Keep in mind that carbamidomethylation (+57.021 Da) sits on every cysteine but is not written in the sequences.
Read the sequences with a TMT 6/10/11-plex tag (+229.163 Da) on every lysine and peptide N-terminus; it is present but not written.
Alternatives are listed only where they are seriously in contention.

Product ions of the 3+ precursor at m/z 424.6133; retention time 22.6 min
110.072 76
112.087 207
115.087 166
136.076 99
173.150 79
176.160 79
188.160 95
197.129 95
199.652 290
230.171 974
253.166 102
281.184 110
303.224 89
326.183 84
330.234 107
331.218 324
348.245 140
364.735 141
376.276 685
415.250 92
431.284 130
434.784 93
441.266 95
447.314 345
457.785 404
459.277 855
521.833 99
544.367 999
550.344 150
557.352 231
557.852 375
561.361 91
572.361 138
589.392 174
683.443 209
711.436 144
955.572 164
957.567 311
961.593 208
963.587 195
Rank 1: TQIRPAK (99%)
Chemical formula: C51[13C]8H104N14[15N]2O14
Matched intensity: 56%
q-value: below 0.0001
Protein match: Glutaryl-CoA dehydrogenase, mitochondrial (Gcdh, Q60759)
Residues: 36-42
Protein's organism: Mus musculus
Order not fixed by the main ion series: none
What each peak is:
* 544.367 = y3
* 230.171 = intact tag
* 459.277 = b2
* 376.276 = y1
* 447.314 = y2
* 331.218 = b1
* 683.443 = y4-NH3
* 112.087 = Imm-R-NH3
* 711.436 = b4-NH3
* 364.735 = b4 2+
* 572.361 = b3
* 431.284 = a2
* 441.266 = b2-H2O
* 303.224 = a1

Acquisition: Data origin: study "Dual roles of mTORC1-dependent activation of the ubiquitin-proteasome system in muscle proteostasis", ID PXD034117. Organism(s): Mus musculus. Sample conditions: material: skeletal muscle. Peptides were generated by digestion with trypsin. MS used: Q Exactive HF.